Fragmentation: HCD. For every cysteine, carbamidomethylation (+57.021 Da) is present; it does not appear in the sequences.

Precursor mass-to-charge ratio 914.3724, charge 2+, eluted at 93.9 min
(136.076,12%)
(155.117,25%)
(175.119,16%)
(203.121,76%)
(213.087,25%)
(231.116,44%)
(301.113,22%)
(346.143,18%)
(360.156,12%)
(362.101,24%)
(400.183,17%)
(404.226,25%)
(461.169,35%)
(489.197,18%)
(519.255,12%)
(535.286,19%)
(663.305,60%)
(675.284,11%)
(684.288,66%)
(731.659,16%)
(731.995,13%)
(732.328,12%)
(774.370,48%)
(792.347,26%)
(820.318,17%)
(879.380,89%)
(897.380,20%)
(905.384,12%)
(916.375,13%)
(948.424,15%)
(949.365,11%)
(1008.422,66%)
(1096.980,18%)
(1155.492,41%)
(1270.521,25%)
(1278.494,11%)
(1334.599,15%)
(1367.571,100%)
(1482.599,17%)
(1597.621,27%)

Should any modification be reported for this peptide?
The answer is no.

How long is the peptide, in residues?
It contains 16 residues.

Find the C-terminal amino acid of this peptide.
Arginine [R].

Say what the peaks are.
175.119  y1
404.226  y3
519.255  y4
663.305  y6
792.347  y7
879.380  y8
1008.422  y9
1155.492  y10
1270.521  y11
1367.571  y12
684.288  y12 2+
1482.599  y13
1597.621  y14
231.116  b2
346.143  b3
461.169  b4
820.318  b7
949.365  b8
675.284  y12-H2O 2+
203.121  a2
213.087  internal DP
360.156  internal PDF
362.101  internal MDD
489.197  internal PDFE

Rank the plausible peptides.
1. VMDDPDFESEGSDTQR, confident